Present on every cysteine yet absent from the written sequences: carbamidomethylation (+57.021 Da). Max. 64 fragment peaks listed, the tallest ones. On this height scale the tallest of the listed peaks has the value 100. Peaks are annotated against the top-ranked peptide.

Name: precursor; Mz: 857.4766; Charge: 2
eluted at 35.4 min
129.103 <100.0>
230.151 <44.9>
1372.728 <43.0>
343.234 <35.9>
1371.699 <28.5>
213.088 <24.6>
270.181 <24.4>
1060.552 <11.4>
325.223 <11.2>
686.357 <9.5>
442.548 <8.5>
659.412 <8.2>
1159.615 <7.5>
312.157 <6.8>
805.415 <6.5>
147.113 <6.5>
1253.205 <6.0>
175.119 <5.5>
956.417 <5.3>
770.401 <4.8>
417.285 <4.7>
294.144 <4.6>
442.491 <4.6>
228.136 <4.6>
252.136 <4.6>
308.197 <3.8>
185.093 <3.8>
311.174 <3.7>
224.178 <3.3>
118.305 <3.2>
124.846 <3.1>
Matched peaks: 147.113 y1+, 417.285 y4+, 659.412 y6+, 1060.552 y10+, 1159.615 y11+, 1371.699 y13+, 686.357 y13++, 230.151 b2+, 343.234 b3+, 129.103 y1-H2O+, 325.223 b3-H2O+, 312.157 int PDV
What it could be:
1. TKLPDVTANDLEAAKK - 0.90
Source protein: Large ribosomal subunit protein uL11 (rplK, A0A0B7GUF1)
Residues: 113-128
Stretches of unproven order: T1-K2, P4-D5, T7-D10, L11-E12, A13-K15

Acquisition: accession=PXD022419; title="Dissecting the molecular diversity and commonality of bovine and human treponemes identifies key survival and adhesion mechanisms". Sample details: material: cell pellet. The protease here was trypsin. Instrument: Q Exactive.